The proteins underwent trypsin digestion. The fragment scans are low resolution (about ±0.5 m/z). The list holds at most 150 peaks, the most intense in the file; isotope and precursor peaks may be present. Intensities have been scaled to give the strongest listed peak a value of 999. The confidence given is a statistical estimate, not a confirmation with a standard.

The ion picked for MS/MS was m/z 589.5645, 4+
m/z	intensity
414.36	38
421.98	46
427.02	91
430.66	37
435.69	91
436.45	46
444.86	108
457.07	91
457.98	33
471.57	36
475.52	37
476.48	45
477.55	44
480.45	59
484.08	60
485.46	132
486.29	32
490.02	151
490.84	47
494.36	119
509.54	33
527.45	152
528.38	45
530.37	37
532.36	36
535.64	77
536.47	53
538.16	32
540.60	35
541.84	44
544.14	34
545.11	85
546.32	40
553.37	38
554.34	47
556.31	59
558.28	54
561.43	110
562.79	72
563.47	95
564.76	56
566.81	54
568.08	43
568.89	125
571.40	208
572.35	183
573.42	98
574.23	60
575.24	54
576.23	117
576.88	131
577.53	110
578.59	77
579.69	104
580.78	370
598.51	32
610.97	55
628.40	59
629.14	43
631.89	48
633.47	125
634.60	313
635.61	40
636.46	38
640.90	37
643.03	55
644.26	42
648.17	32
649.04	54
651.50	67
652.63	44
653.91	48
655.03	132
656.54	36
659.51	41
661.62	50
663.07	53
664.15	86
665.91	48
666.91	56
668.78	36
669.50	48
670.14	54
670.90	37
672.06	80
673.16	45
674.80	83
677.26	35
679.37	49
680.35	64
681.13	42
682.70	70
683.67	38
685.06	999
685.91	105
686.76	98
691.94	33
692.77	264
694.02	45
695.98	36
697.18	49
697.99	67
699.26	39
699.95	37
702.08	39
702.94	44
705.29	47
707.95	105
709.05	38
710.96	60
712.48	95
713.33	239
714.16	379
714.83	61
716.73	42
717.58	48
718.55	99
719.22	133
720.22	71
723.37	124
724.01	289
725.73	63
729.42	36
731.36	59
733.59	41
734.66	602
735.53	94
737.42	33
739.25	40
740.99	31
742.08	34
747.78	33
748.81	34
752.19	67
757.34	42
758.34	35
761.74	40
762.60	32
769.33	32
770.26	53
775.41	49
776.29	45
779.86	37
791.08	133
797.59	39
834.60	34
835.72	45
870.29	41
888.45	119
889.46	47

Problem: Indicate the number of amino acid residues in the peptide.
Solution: A total of 21 residues.

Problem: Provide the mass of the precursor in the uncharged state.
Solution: Mass (neutral) 2354.229 Da, computed as (m/z − 1.00728) × 4.

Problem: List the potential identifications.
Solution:
* TNTKQDSLVTDVIDITHVLDK 99%

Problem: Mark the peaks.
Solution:
- y12(2+), 685.06
- y13(2+), 734.66
- y19(3+), 714.16
- y11(2+), 634.60
- y14(2+), 791.08
- y10(2+), 576.88
- b9(2+), 494.36
- b8, 888.45
- b8(2+), 444.86
- y6, 712.48
- b8+i, 889.46

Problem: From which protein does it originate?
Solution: RAP domain-containing protein (A0A8W8NFA8), residues 497 to 517 (shared; other genes: 2).

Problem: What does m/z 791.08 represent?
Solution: m/z 791.08 is assigned as y14(2+), that is, the last 14 residues (LVTDVIDITHVLDK), charge 2+.

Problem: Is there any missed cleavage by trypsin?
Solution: The sequence shows 1: after K4.